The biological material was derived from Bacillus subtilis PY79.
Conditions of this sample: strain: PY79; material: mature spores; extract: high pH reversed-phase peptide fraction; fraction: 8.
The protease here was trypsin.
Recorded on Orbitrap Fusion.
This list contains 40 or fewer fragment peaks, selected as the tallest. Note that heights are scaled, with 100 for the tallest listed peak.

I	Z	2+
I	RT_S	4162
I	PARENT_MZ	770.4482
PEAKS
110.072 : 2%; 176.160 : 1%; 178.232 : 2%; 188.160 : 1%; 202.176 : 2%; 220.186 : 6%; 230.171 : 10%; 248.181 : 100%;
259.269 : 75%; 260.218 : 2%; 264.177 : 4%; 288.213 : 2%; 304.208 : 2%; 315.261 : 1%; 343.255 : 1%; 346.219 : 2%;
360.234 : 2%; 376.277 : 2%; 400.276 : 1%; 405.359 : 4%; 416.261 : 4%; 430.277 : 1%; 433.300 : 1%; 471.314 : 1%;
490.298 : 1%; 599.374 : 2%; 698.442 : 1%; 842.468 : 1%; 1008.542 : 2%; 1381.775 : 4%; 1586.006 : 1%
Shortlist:
1) (tmt)-LGAQVFM(diox)VGK(tmt), 0.40
Observed mass: 1538.882 Da
Annotated peaks: intact tag at 230.17, a(1) at 315.26, b(1) at 343.26, y(1) at 376.28, b(2) at 400.28, y(2) at 433.30, b(3) at 471.31, b(4) at 599.37, b(5) at 698.44, y(5) at 842.47, b(7) at 1008.54